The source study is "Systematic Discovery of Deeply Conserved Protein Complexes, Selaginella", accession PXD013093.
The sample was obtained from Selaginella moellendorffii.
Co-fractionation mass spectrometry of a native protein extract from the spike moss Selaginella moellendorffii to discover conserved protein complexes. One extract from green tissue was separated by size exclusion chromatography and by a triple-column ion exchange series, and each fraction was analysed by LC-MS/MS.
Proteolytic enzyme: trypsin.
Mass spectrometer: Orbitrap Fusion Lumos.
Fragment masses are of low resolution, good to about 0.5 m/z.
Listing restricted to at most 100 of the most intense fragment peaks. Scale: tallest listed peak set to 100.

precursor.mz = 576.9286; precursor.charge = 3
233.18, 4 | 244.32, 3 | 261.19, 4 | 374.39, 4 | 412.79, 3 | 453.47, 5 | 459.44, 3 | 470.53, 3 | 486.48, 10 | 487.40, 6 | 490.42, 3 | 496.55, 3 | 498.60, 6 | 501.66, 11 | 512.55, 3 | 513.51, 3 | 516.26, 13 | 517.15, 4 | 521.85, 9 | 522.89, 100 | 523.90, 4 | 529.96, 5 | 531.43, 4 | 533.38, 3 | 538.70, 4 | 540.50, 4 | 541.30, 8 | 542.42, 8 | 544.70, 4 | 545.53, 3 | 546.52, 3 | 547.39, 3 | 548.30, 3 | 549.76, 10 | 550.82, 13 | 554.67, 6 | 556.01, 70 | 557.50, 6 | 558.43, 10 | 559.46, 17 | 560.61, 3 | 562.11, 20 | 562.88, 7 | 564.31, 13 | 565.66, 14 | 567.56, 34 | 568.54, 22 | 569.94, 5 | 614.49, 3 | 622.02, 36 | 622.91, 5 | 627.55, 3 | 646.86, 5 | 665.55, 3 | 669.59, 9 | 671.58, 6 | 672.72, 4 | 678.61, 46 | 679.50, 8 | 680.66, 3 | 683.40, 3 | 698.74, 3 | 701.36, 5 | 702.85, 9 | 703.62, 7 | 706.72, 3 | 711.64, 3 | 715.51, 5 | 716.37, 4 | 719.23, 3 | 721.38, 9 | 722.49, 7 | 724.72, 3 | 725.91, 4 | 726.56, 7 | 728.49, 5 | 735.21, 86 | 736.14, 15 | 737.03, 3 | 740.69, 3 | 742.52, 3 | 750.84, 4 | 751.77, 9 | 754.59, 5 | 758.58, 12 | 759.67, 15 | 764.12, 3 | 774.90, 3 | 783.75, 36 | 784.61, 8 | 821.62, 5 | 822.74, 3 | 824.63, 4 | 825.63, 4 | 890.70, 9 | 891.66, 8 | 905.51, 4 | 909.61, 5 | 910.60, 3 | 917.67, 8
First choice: YPLLAEHM(+15.99)SDYM(+15.99)AR
Chance of being right: 99%
Elemental formula: C75H113N19O24S2
Monoisotopic mass: 1727.7647 Da
Precursor mass error: -0.4 ppm
Bonds covered: 9 of 13
Assigned peaks: y4 = 556.01; y6 = 758.58; y7 = 905.51; y8++ = 521.85; y10++ = 622.02; y11++ = 678.61; y12++ = 735.21; y13++ = 783.75; y13+++ = 522.89; b2 = 261.19; b3 = 374.39; b5 = 558.43; b7 = 824.63; b8++ = 486.48